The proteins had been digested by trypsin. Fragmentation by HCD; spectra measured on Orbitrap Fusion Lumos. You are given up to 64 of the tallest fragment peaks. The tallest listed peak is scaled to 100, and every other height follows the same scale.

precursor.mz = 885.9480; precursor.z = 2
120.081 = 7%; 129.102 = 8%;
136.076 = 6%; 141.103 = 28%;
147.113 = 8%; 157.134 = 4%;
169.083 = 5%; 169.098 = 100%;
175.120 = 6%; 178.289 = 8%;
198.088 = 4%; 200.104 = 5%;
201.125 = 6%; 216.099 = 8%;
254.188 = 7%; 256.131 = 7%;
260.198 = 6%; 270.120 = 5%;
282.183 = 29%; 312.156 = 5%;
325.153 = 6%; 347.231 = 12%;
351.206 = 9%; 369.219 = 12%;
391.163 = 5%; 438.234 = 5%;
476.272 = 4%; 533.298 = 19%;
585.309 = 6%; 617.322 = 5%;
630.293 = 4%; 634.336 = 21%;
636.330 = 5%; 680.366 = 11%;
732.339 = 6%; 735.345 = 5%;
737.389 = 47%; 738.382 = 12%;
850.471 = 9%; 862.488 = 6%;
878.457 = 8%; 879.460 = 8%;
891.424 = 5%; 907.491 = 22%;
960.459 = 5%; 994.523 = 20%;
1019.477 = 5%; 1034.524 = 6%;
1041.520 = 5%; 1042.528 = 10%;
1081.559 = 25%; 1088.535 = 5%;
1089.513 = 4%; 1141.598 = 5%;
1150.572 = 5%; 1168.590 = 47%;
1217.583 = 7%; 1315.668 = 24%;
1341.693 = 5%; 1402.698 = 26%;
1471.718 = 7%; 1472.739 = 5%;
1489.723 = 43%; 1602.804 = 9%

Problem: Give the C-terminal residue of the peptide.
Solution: Lysine, K.

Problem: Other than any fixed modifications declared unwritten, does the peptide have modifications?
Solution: None to report.

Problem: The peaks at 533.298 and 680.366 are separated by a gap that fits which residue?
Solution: The gap equals 147.068 and corresponds to phenylalanine (F), which has a residue mass of 147.068.

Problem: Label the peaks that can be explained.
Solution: 147.113 = y1+, 260.198 = y2+, 347.231 = y3+, 476.272 = y4+, 533.298 = y5+, 680.366 = y6+, 737.389 = y7+, 850.471 = y8+, 907.491 = y9+, 994.523 = y10+, 1081.559 = y11+, 1168.590 = y12+, 1315.668 = y13+, 1402.698 = y14+, 1489.723 = y15+, 1602.804 = y16+, 169.098 = b2+, 282.183 = b3+, 369.219 = b4+, 1034.524 = b11+, 129.102 = y1-H2O+, 1150.572 = y12-H2O+, 1471.718 = y15-H2O+, 351.206 = b4-H2O+, 438.234 = b5-H2O+, 585.309 = b6-H2O+, 141.103 = a2+, 254.188 = a3+, 201.125 = internal-IS, 391.163 = internal-GFGE, 120.081 = imm F

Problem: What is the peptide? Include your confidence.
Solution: PAISSFSSSGIGFGESLK [99%]

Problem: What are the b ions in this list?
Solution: b2, b3, b4 and b11.

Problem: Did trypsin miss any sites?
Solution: None were missed.

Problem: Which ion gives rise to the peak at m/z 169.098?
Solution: m/z 169.098, ion b2+, the first 2 residues (PA), charge 1+.